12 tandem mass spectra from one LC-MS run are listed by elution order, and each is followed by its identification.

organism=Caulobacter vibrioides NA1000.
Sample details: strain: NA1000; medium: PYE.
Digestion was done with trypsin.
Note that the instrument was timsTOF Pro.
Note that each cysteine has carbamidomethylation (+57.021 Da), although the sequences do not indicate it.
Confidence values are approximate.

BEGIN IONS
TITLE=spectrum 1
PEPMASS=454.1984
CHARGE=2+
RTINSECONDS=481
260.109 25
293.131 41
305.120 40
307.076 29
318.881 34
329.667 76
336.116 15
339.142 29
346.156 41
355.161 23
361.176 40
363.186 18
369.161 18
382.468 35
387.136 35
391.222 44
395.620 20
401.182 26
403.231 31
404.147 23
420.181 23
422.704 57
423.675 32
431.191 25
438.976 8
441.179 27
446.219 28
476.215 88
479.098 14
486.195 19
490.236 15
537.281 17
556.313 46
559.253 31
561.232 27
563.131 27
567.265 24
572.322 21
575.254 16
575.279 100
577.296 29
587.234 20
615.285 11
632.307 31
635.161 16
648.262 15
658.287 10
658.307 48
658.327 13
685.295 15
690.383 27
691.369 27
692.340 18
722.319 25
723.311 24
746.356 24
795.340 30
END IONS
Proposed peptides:
- GQM(ox)VDGER (confidence 90%)
Assignments: 476.215: y_4+, 575.279: y_5+ +V, 722.319: y_6+ +M(ox)

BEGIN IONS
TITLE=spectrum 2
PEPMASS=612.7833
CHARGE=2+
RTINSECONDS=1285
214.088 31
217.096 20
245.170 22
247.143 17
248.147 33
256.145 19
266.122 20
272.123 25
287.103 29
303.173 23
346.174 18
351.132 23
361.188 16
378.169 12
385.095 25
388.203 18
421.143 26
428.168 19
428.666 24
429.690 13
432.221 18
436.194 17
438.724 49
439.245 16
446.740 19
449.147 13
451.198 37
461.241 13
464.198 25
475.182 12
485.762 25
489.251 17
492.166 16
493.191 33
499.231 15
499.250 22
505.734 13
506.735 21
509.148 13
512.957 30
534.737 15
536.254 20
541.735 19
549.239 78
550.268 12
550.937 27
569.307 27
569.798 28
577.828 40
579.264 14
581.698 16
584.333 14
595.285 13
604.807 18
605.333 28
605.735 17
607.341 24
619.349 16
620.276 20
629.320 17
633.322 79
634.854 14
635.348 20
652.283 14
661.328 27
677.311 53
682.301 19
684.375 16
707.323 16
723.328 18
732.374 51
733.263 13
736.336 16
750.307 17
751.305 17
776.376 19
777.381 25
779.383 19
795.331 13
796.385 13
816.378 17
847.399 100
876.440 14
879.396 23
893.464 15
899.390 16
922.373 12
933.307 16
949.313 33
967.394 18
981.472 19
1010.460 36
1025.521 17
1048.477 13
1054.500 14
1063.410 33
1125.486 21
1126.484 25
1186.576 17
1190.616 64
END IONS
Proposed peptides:
- VDYDASCAVPK (confidence 90%)
Assignments: 661.328: y_6+, 732.374: y_7+ +A, 847.399: y_8+ +D, 1010.460: y_9+ +Y, 505.734: y_9++, 1125.486: y_10+ +D, 378.169: b_3+ +VDY, 493.191: b_4+ +D, 475.182: b_4-H2O+, 1126.484: y_10+ isotope

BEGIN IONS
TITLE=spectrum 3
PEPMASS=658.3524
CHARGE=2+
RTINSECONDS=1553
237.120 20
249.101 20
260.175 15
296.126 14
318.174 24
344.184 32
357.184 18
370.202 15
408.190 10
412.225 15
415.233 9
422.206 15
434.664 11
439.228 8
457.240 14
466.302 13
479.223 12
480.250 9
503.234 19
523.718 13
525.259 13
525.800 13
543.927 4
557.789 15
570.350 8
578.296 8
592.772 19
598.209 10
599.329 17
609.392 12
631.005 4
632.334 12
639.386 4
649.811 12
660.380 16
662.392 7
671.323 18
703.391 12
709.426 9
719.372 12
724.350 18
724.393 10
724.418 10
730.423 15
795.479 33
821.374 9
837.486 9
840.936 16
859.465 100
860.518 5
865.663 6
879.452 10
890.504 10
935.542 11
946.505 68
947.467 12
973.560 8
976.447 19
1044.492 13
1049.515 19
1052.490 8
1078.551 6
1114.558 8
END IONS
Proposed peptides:
- IAGQSPLAVAM(ox)NK (confidence 90%)
Assignments: 408.190: y_3+ +M(ox)NK, 479.223: y_4+ +A, 578.296: y_5+ +V, 859.465: y_8+ +PLA, 946.505: y_9+ +S, 370.202: b_4+, 457.240: b_5+ +S, 837.486: b_9+, 1114.558: y_11-NH3+, 557.789: y_11-NH3++, 439.228: b_5-H2O+, 890.504: b_10-H2O+

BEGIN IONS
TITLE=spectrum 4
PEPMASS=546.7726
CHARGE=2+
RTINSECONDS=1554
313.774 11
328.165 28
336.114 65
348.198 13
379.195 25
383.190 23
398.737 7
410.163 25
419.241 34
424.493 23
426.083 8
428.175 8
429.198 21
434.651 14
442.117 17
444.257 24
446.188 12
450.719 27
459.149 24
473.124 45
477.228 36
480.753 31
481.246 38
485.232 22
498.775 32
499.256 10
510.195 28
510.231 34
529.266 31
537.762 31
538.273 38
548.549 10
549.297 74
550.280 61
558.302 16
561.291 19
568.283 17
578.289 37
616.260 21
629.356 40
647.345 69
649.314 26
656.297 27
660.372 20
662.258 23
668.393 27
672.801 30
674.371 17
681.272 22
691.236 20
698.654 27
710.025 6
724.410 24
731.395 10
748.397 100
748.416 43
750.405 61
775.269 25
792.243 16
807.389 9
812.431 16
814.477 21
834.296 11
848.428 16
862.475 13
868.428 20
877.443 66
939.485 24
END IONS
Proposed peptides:
- GGTETVELMR (confidence 90%)
Assignments: 419.241: y_3+ +LMR, 647.345: y_5+ +VE, 748.397: y_6+ +T, 877.443: y_7+ +E, 446.188: b_5+, 480.753: y_8-H2O++, 428.175: b_5-H2O+, 656.297: b_7-H2O+, 537.762: precursor-H2O++

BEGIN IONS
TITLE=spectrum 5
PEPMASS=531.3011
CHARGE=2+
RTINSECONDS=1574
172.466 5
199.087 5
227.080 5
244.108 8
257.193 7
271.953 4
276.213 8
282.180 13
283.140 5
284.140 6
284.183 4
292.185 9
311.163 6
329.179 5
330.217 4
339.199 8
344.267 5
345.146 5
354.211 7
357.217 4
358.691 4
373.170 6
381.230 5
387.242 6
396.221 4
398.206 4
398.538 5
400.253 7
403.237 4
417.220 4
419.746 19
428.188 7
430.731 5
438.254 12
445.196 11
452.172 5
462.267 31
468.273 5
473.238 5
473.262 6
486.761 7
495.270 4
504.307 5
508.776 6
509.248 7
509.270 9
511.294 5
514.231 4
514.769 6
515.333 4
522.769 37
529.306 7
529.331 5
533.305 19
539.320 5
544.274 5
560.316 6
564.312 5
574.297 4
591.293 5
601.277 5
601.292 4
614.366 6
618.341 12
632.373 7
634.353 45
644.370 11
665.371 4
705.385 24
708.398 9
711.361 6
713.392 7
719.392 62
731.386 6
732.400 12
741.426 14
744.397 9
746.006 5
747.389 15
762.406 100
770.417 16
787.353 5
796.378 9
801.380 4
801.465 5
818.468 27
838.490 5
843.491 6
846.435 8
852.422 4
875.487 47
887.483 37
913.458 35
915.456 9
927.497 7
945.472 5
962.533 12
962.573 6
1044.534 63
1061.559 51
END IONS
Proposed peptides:
- VSLGATASLSR (confidence 99%)
Assignments: 462.267: y_4+, 533.305: y_5+ +A, 634.353: y_6+ +T, 705.385: y_7+ +A, 762.406: y_8+ +G, 875.487: y_9+ +L, 438.254: y_9++, 962.533: y_10+ +S, 357.217: b_4+, 529.306: b_6+ +AT, 887.483: b_10+, 744.397: y_8-H2O+, 473.262: y_10-NH3++, 282.180: b_3-H2O+, 339.199: b_4-H2O+, 511.294: b_6-H2O+

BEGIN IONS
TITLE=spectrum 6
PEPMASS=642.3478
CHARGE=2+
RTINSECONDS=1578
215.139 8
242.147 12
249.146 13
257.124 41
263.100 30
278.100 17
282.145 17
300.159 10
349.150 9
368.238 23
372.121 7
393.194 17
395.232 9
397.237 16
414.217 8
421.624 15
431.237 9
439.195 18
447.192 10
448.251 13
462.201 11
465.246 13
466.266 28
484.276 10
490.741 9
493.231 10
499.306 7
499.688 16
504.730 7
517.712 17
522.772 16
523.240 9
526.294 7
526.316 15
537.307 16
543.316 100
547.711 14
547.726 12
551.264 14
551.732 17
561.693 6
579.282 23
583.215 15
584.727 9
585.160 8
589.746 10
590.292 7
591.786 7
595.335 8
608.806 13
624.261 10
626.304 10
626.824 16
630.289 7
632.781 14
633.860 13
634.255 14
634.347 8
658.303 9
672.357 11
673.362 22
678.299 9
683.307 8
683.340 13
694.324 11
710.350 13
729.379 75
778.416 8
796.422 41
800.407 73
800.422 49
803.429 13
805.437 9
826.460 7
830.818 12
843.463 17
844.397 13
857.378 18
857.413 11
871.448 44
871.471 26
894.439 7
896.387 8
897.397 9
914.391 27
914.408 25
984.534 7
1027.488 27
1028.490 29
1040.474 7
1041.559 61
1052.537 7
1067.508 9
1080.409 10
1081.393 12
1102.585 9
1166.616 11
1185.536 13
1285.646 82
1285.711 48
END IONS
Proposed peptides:
- EIGLAAGEPPTTK (confidence 99%)
Assignments: 543.316: y_5+, 672.357: y_6+ +E, 729.379: y_7+ +G, 800.422: y_8+ +A, 871.448: y_9+ +A, 984.534: y_10+ +L, 1041.559: y_11+ +G, 300.159: b_3+ +EIG, 484.276: b_5+ +LA, 526.294: y_5-NH3+, 282.145: b_3-H2O+, 395.232: b_4-H2O+, 466.266: b_5-H2O+, 537.307: b_6-H2O+, 215.139: a_2+
Looks chimeric with: NAALGYATESMR [z=2] - 257.124: b_3+, 393.194: y_3+, 590.292: b_6+, 694.324: y_6+, 857.378: y_7+, 914.408: y_8+, 1027.488: y_9+

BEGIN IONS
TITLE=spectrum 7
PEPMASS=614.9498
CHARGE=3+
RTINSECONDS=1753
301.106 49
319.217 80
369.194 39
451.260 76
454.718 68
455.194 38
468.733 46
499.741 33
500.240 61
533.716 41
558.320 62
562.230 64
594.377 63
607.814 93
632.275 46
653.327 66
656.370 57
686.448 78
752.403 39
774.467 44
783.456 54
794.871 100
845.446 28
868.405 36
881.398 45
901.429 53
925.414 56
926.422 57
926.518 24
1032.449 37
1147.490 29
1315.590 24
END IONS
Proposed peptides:
- AWDRPAGGGGVMGMMHGR (confidence 90%)
Assignments: 369.194: y_3+ +HGR, 500.240: y_4+ +M, 1032.449: y_10+, 868.405: b_9+, 925.414: b_10+ +G, 926.422: b_10+ isotope

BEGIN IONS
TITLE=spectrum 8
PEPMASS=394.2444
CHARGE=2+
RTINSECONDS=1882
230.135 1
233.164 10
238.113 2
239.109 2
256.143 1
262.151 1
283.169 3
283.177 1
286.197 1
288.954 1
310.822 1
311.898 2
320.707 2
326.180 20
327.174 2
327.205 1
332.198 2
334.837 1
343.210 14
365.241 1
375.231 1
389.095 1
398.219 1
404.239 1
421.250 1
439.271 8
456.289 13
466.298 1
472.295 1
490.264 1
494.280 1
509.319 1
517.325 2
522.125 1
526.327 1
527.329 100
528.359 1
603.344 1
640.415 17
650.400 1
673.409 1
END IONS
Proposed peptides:
- FIALPAR (confidence 99%)
Assignments: 343.210: y_3+ +PAR, 456.289: y_4+ +L, 527.329: y_5+ +A, 640.415: y_6+ +I, 320.707: y_6++, 332.198: b_3+ +FIA, 326.180: y_3-NH3+, 439.271: y_4-NH3+, 233.164: a_2+

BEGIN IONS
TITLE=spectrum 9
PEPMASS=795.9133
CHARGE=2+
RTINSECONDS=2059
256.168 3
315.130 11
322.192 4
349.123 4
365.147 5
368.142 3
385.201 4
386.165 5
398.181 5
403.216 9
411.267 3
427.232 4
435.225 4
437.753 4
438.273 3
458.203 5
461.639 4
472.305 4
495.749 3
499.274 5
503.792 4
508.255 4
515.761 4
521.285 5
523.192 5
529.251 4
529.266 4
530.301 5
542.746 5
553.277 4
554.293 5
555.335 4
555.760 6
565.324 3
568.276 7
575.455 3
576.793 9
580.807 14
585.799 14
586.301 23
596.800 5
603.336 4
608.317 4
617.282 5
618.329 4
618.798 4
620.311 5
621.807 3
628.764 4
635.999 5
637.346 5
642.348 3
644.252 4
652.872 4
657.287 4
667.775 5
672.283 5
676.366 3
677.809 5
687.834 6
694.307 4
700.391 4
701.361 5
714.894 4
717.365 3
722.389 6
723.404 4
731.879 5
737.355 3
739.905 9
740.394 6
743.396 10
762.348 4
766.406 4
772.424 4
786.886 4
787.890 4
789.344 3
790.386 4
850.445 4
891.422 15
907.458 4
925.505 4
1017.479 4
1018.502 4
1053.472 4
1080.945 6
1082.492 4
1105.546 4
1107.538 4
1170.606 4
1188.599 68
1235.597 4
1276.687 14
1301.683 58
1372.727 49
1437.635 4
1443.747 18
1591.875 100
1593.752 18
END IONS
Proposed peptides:
- EGGAPRPPEPSLIAAE (confidence 99%)
Assignments: 403.216: y_4+, 603.336: y_6+ +SL, 700.391: y_7+ +P, 1276.687: y_12+, 315.130: b_4+, 568.276: b_6+ +PR, 891.422: b_9+ +PPE, 1188.599: b_12+ +PSL, 1301.683: b_13+ +I, 1372.727: b_14+ +A, 1443.747: b_15+ +A, 722.389: b_15++, 385.201: y_4-H2O+, 529.251: b_11-H2O++, 1170.606: b_12-H2O+, 585.799: b_12-H2O++, 586.301: b_12-NH3++, 642.348: b_13-H2O++
Looks chimeric with: GANLAQADLTQADFR [z=2] - 427.232: b_5+, 737.355: y_6+, 850.445: y_7+, 1235.597: y_11+

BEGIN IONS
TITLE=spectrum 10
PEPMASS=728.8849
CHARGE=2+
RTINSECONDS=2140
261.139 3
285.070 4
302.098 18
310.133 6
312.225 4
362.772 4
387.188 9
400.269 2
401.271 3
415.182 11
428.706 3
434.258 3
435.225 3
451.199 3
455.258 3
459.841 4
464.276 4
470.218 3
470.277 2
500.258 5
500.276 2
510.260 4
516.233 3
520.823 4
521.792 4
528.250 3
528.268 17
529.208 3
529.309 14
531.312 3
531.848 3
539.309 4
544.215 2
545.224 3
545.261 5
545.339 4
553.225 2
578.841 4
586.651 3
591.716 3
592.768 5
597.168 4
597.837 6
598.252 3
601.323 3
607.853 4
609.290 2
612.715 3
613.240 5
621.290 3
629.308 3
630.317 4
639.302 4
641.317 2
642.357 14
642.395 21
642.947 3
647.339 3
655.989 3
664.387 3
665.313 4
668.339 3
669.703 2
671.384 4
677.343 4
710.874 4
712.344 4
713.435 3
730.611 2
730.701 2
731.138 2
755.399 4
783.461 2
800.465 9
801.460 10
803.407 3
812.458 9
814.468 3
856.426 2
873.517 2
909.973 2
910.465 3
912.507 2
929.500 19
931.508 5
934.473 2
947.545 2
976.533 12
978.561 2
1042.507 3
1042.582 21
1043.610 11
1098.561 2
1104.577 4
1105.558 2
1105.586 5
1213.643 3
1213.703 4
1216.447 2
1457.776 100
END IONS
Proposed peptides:
- DEGLLESALERPK (confidence 99%)
Assignments: 400.269: y_3+ +RPK, 529.309: y_4+ +E, 642.395: y_5+ +L, 713.435: y_6+ +A, 800.465: y_7+ +S, 929.500: y_8+ +E, 1042.582: y_9+ +L, 521.792: y_9++, 671.384: y_12++ +EGL, 302.098: b_3+ +DEG, 415.182: b_4+ +L, 528.268: b_5+ +L, 597.837: y_11-H2O++, 510.260: b_5-H2O+, 639.302: b_6-H2O+, 910.465: b_9-H2O+, 387.188: a_4+, 500.276: a_5+

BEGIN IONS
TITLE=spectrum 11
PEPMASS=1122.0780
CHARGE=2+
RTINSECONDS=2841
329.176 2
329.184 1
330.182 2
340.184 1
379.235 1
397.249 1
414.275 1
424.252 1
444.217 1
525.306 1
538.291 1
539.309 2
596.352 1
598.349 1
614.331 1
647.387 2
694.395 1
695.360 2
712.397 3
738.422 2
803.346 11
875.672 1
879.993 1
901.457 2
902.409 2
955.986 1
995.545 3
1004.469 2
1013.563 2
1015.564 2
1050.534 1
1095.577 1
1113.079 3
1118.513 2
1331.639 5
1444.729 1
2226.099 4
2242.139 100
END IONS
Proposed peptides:
- GSIALNGVSLTLNTVGACAPDGR (confidence 90%)
Assignments: 444.217: y_4+, 803.346: y_8+, 902.409: y_9+ +V, 1331.639: y_13+, 1444.729: y_14+ +L, 901.457: y_18++, 329.184: b_4+, 712.397: b_8+, 1013.563: b_11+ +SLT, 424.252: b_5-H2O+, 538.291: b_6-H2O+, 694.395: b_8-H2O+, 695.360: b_8-NH3+, 995.545: b_11-H2O+, 1113.079: precursor-H2O++

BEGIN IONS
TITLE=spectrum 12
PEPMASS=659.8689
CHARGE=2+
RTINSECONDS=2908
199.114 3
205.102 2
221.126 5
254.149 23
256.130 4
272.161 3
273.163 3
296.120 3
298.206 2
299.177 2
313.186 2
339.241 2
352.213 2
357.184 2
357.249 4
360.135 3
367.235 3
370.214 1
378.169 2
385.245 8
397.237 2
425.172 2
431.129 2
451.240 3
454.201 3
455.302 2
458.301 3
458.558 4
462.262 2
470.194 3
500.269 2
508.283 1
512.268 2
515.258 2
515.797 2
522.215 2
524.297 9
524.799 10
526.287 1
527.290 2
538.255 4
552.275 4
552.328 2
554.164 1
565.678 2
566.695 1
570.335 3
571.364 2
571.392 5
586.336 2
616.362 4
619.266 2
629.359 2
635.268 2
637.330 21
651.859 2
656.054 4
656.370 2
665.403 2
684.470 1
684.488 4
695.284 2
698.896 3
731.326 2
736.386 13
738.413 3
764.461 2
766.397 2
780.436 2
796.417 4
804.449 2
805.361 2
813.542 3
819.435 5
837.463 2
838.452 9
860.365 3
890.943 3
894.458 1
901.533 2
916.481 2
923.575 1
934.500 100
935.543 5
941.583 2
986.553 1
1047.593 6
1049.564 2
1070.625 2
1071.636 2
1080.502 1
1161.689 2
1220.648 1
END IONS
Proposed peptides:
- ASLLPTVVESFR (confidence 99%)
Assignments: 538.255: y_4+, 637.330: y_5+ +V, 934.500: y_8+ +PTV, 1047.593: y_9+ +L, 524.297: y_9++, 272.161: b_3+ +ASL, 385.245: b_4+ +L, 819.435: y_7-H2O+, 916.481: y_8-H2O+, 254.149: b_3-H2O+, 367.235: b_4-H2O+, 357.249: a_4+, 526.287: internal PTVVE, 524.799: y_9++ isotope